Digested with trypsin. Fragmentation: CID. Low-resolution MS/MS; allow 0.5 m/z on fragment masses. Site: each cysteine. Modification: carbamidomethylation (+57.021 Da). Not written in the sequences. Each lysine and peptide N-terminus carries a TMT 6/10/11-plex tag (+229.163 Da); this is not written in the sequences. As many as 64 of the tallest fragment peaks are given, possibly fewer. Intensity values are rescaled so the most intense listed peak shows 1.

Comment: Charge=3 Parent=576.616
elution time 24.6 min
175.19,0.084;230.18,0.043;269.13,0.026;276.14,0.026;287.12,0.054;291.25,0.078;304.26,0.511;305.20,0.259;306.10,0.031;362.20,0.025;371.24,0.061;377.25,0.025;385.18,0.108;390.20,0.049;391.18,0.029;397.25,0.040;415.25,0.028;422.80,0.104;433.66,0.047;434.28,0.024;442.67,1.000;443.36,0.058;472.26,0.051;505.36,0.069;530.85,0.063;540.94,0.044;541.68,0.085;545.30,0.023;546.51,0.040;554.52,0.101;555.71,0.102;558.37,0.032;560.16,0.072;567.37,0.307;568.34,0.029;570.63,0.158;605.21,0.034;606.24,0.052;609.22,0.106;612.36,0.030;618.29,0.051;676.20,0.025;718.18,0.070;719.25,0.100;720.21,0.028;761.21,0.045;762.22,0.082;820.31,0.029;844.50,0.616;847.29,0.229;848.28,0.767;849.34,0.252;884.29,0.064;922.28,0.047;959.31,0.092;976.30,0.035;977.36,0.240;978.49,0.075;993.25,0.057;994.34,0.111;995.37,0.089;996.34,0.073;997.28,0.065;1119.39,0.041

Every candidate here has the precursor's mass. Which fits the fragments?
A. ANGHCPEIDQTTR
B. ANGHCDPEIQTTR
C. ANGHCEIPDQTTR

B (ANGHCDPEIQTTR). Matches among the b and y ions: 17 for A, 20 for B and 15 for C.

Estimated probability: 99%
Peak annotations: 175.19 y1 | 276.14 y2 | 377.25 y3 | 385.18 b5(2+) | 397.25 b2-18 | 415.25 b2 | 422.80 y7(2+) | 442.67 b6(2+) | 472.26 b3 | 505.36 y4 | 555.71 b8(2+) | 560.16 y9(2+) | 570.63 p-18(3+) | 609.22 b4 | 612.36 b9(2+) | 618.29 y5 | 844.50 y7 | 884.29 b6 | 959.31 y8 | 1119.39 y9